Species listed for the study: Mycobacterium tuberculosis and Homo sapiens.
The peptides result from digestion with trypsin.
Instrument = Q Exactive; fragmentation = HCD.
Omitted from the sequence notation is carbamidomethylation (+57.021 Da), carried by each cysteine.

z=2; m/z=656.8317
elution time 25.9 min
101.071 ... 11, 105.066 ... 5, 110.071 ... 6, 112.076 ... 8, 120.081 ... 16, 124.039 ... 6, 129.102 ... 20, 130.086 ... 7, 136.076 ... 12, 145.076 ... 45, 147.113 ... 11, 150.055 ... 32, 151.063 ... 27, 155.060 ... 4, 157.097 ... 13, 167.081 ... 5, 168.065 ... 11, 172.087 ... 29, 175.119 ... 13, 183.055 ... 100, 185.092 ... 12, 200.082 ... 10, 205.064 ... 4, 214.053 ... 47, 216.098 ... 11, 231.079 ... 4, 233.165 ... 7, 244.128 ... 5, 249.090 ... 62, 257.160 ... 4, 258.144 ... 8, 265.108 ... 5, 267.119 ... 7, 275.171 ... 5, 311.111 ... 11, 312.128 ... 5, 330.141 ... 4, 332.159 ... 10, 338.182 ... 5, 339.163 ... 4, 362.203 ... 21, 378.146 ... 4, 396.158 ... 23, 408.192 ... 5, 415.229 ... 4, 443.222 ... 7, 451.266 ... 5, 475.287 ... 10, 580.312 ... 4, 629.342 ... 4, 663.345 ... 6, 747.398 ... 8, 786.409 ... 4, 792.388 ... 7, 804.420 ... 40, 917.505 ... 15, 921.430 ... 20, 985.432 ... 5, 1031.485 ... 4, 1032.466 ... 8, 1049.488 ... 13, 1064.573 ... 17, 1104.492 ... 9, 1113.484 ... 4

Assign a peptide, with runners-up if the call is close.
TM[Oxidation]FIGGSQLSQK
P(correct): 0.99

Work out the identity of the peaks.
101.071: immonium Q; 120.081: immonium F; 129.102: y1-H2O; 130.086: y1-NH3; 147.113: y1; 185.092: b2-CH4SO; 231.079: b2-H2O; 249.090: b2; 257.160: y2-H2O; 258.144: y2-NH3; 275.171: y2; 330.141: int(GGSQ); 332.159: b3-CH4SO; 362.203: y3; 378.146: b3-H2O; 396.158: b3; 408.192: int(M[Oxidation]FI); 475.287: y4; 747.398: y7; 786.409: y8-H2O; 804.420: y8; 917.505: y9; 1064.573: y10